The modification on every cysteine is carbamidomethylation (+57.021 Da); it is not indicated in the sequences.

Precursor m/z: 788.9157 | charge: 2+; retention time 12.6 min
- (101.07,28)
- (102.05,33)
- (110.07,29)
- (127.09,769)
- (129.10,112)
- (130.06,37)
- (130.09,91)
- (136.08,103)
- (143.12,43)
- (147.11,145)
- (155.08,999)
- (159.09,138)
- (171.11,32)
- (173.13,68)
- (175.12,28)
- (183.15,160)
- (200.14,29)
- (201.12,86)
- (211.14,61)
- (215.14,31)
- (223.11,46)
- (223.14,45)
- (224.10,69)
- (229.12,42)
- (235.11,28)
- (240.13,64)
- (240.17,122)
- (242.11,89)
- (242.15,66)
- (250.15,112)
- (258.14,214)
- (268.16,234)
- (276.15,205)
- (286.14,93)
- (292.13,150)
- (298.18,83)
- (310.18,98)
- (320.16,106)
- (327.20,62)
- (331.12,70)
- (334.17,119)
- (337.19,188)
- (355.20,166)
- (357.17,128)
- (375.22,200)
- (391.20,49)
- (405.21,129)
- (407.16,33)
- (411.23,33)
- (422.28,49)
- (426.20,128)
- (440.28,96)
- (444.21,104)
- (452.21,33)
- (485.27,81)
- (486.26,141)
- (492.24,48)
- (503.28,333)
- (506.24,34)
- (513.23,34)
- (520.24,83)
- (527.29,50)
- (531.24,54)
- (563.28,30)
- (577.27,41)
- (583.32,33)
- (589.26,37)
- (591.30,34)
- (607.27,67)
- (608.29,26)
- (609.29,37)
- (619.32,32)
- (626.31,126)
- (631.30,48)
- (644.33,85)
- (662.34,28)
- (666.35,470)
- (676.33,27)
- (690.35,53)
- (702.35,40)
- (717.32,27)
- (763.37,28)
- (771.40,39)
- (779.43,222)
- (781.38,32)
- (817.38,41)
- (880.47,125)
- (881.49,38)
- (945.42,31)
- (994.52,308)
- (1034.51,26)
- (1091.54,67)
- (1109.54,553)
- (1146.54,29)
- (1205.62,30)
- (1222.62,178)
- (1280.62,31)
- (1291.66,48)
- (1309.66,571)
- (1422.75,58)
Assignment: GPLSLDNTLYQVEK (confidence 0.99)
Mods: none; Molecular formula: C70H113N17O24; Precursor mass error: +1.5 ppm; Share of listed intensity explained: 74%; Observed mass: 1575.817 Da; Residues whose order the peaks leave open: G1-P2
Peak annotations: 101.07 [imm(Q)], 102.05 [imm(E)], 127.09 [a2], 129.10 [y1-H2O], 130.09 [y1-NH3], 136.08 [imm(Y)], 147.11 [y1], 155.08 [b2], 173.13 [int(LS-CO)], 183.15 [int(PL-CO)], 201.12 [int(LS)], 211.14 [int(PL)], 215.14 [int(TL)], 229.12 [int(LD)], 240.17 [a3], 250.15 [b3-H2O], 258.14 [y2-H2O], 268.16 [b3], 276.15 [y2], 292.13 [int(YQ)], 298.18 [int(PLS)], 327.20 [a4], 331.12 [int(DNT)], 337.19 [b4-H2O], 355.20 [b4], 357.17 [int(QVE)], 375.22 [y3], 391.20 [int(YQV)], 405.21 [int(LYQ)], 444.21 [int(LDNT)], 485.27 [y4-H2O], 486.26 [y4-NH3], 492.24 [int(NTLY)], 503.28 [y4], 666.35 [y5], 779.43 [y6], 781.38 [b8-NH3], 880.47 [y7], 994.52 [y8], 1091.54 [y9-H2O], 1109.54 [y9], 1205.62 [y10-NH3], 1222.62 [y10], 1291.66 [y11-H2O], 1309.66 [y11], 1422.75 [y12]

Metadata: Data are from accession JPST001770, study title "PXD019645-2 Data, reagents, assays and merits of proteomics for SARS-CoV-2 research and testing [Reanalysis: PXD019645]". Digestion protease: trypsin. The mass spectrometer used for acquisition was Orbitrap Fusion Lumos.